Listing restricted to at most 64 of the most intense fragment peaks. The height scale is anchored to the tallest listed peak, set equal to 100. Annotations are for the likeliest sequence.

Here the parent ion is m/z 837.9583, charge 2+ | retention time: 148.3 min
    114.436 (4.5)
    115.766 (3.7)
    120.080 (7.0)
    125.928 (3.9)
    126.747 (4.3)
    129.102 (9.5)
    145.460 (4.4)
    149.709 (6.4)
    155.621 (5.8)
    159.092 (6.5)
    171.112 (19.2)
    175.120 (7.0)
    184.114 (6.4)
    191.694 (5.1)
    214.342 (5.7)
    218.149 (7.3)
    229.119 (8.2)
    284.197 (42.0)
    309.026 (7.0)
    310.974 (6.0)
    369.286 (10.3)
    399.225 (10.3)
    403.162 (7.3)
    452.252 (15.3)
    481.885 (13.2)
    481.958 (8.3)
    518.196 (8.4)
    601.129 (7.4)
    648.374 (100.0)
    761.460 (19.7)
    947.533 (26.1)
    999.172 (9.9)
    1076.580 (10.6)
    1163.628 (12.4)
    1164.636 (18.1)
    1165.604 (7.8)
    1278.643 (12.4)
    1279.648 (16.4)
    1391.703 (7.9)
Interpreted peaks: 218.15 -> y2 | 452.25 -> y4 | 648.37 -> y6 | 761.46 -> y7 | 947.53 -> y8 | 1076.58 -> y9 | 1163.63 -> y10 | 1278.64 -> y11 | 1391.70 -> y12 | 171.11 -> b2 | 284.20 -> b3 | 129.10 -> y1-18 | 229.12 -> LD internal | 399.23 -> GLLD internal | 403.16 -> SEW internal | 120.08 -> imm F | 159.09 -> imm W | 1279.65 -> y11 13C
Proposed peptides:
#1 IGLLDSEWIPVSFAK (confidence 99%)
Modified residues: none | Precursor error: -0.5 ppm | Matched intensity: 69% | Bonds covered: 10 of 14 | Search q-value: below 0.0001 | Protein: Amphoterin-induced protein 2 (AMIGO2, Q86SJ2) | Protein positions: 80-94 | Neutral mass: 1673.902 Da | Order taken from the database: I1-G2, P10-V11, S12-F13, A14-K15

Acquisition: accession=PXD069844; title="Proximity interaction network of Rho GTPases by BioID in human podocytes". The sample was sourced from Homo sapiens. Conditions of this sample: material: immortalized podocytes, streptavidin pulldown. The peptides come from proteins digested with trypsin. Note that the instrument was Orbitrap Fusion.